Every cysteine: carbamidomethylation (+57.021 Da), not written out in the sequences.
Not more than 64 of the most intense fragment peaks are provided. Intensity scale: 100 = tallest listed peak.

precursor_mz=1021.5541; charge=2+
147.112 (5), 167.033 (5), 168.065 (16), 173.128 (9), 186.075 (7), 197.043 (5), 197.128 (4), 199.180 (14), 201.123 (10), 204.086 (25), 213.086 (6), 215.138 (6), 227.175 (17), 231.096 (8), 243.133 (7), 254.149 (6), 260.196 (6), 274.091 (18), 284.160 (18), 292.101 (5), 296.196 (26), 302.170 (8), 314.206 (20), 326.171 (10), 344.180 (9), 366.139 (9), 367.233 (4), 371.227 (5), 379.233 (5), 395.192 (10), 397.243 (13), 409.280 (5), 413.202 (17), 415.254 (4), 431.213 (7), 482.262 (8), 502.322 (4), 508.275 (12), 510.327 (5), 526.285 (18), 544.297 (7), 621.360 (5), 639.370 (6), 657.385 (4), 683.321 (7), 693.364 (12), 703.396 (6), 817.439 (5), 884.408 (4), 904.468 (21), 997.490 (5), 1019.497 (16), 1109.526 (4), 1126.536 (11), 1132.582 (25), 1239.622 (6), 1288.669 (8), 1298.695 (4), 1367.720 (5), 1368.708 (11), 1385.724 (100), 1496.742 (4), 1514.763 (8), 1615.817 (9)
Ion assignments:
* 147.112 = y1
* 173.128 = int LS-CO
* 197.128 = int LT-H2O
* 199.180 = a2
* 201.123 = int LS
* 213.086 = int TE-H2O
* 215.138 = int LT
* 227.175 = b2
* 231.096 = int TE
* 243.133 = int LE
* 254.149 = int PGV
* 260.196 = y2
* 284.160 = int SLT-H2O
* 296.196 = b3-H2O
* 302.170 = int SLT
* 314.206 = b3
* 326.171 = int LTE-H2O
* 344.180 = int LTE
* 367.233 = int PGVL
* 371.227 = y3-H2O
* 409.280 = b4-H2O
* 415.254 = int LSLT
* 431.213 = int SLTE
* 482.262 = int PGVLD
* 502.322 = y4
* 510.327 = b5-H2O
* 639.370 = b6-H2O
* 657.385 = b6
* 693.364 = y13++
* 703.396 = y6
* 817.439 = y7
* 904.468 = y8
* 1019.497 = y9
* 1132.582 = y10
* 1288.669 = y12
* 1367.720 = y13-H2O
* 1368.708 = y13-NH3
* 1385.724 = y13
* 1496.742 = y14-H2O
* 1514.763 = y14
* 1615.817 = y15
Interpretation: LLSLTEPGVLDSNSNLEIK (confidence 99%)
Calculated monoisotopic mass: 2041.0943 Da; Precursor error: -0.3 ppm; Matched intensity: 69%; Cleavages seen: 14 of 18; Source protein: Heat shock protein 83 (AaeL_AAEL012827, A0A1S4FX86); Organism: Aedes aegypti; Order not shown by the fragments: G8-V9, S14-N15, L16-E17

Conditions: Organisms in this study: Aedes aegypti and Dengue virus. The peptides result from digestion with trypsin.